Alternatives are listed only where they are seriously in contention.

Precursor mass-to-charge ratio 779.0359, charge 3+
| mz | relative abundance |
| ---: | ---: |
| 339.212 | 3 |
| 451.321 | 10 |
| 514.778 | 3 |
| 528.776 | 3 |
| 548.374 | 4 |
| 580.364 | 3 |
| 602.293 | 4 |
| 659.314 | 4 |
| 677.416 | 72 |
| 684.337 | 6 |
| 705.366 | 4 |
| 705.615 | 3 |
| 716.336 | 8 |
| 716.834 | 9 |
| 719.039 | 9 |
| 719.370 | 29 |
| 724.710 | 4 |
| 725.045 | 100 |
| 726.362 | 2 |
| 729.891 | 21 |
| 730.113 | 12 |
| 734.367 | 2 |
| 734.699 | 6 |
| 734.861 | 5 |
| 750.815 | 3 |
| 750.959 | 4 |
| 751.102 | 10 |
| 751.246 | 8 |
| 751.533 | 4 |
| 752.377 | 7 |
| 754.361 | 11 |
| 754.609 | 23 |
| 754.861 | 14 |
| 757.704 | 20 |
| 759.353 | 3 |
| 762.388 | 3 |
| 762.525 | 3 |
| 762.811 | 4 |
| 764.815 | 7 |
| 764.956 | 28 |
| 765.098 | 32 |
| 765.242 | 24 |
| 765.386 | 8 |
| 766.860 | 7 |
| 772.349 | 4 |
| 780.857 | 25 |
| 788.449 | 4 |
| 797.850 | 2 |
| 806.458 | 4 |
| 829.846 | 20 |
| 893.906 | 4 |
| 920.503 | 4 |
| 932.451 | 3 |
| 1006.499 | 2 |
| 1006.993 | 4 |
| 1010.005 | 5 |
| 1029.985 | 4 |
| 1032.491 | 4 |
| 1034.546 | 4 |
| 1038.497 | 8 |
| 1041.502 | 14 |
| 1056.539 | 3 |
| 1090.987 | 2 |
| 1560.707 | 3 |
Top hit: (tmtpro)-S(ph)RESYFM(ox)NNEPEK(tmtpro) (very strong)
Mass error: +0.4 ppm | Bonds covered: 7 of 12 | Source protein: Alpha/beta-hydrolase, putative (PF3D7_1328500, A0A5K1K859) | Organism: Plasmodium falciparum | Precursor neutral mass: 2334.086 Da | Order not fixed by the main ion series: R2-M7
Annotation: {"y1 +K(tmtpro)": 451.321, "y2 +E": 580.364, "y3 +P": 677.416, "y3^2": 339.212, "y4 +E": 806.458, "y5 +N": 920.503, "y6 +N": 1034.546, "y12^2": 932.451, "b10^2": 829.846, "y4-18": 788.449, "b6-98": 1056.539, "b6-98^2": 528.776, "b7-98^2": 602.293, "b8-98^2": 659.314, "b9-98^2": 716.336, "b10-98": 1560.707, "b10-98^2": 780.857, "b12-98^2": 893.906, "precursor-64^3": 757.704, "b9-98^2 13C": 716.834}

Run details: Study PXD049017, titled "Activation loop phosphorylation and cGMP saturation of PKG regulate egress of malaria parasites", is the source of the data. Origin (species): Plasmodium falciparum 3D7. Sample conditions: strain: 3D7; material: schizonts; treatment: compound 2 for 2 h then washout for 15 min; extract: phosphopeptides (SMOAC TiO2 and Fe-NTA), high pH reversed-phase fraction; tmt mix: PKG-GFP control, pkg T695A and pkg T695E lines (rapamycin treated), 3 biological x 2 technical replicates; fraction: 4. Digestion protease: trypsin. Data were collected with CID fragmentation on Orbitrap Eclipse.